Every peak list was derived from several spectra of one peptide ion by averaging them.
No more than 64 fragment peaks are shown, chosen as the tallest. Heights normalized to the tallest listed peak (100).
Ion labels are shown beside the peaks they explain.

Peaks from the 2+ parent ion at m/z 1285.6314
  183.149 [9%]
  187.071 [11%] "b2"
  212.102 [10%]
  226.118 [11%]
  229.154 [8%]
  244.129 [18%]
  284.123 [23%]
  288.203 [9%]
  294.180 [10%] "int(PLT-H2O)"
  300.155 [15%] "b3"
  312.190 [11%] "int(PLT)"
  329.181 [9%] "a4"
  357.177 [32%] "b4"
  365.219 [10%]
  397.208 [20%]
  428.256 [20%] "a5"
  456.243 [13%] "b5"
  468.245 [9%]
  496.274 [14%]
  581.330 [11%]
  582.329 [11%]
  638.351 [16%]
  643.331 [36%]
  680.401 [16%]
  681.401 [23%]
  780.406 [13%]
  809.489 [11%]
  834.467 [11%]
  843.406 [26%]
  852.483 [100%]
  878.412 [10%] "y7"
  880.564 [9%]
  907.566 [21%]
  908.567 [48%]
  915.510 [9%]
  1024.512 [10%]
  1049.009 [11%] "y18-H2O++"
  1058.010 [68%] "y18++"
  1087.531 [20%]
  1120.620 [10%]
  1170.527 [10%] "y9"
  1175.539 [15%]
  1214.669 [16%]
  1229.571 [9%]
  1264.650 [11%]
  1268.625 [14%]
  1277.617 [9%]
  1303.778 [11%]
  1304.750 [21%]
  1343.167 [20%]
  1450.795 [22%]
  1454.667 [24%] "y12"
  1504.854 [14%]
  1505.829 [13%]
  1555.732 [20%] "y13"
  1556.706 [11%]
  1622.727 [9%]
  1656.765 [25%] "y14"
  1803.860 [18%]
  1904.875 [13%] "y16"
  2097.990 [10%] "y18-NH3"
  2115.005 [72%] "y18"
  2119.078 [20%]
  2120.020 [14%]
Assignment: GELGVPLTFTTGLNYENMSENRK (confidence 99%)
Theoretical neutral mass: 2569.2483 Da
Explained intensity: 33%
Bonds covered: 10 of 22
Order taken from the database: G1-E2, P6-L7, T8-F9, G12-N14, Y15-E16, N17-K23

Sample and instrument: Sample: Escherichia coli. The method of fragmentation was HCD.